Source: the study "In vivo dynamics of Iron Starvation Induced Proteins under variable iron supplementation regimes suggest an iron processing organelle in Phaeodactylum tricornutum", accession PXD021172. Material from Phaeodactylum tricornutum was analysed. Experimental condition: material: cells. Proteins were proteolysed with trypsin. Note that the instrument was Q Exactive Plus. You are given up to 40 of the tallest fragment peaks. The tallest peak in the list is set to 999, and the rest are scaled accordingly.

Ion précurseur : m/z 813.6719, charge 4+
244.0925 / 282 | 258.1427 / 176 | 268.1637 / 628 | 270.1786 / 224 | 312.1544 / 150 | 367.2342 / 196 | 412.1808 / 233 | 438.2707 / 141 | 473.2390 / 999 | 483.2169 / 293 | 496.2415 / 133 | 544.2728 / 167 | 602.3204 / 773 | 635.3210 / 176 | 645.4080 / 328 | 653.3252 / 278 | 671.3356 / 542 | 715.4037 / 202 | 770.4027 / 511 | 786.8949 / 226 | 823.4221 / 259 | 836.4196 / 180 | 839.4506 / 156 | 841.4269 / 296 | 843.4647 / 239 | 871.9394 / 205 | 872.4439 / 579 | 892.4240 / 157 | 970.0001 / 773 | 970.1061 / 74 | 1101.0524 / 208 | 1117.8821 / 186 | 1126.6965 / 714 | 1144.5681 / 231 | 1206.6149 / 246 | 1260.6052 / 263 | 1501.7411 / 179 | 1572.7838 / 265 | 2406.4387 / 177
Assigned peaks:
602.3204,y6
715.4037,y7 +I
843.4647,y8 +Q
1144.5681,y10 +WD
1501.7411,y13 +NKD
1572.7838,y14 +A
786.8949,y14²⁺
836.4196,y15²⁺ +V
871.9394,y16²⁺ +A
970.0001,y18²⁺ +PV
1101.0524,y20²⁺ +FD
244.0925,b3 +N[+0.9840]GA
671.3356,b8
770.4027,b9 +V
841.4269,b10 +A
483.2169,b6-H2O
653.3252,b8-H2O
823.4221,b10-H2O
1260.6052,b25-NH3²⁺
258.1427,int ASV
268.1637,int VAP
270.1786,int VGL
312.1544,int DPV
367.2342,int PVAV
438.2707,int PVAVA
473.2390,int PLFD
What it could be: {"N[+0.9840]GAASVGLVAPLFDPVAVANKDWDQIAQNAAK": "85%", "anything else": "15%"}
Theoretical neutral mass: 3250.6622 Da
Matched intensity: 72%
Cleavages seen: 14 of 31
Source protein: 2-dehydro-3-deoxy-phosphogluconate aldolase (PTTT1_LOCUS46419, A0A8J9XBQ2)
Location: 208-239
Protein's organism: Phaeodactylum tricornutum
Measured neutral mass: 3250.658 Da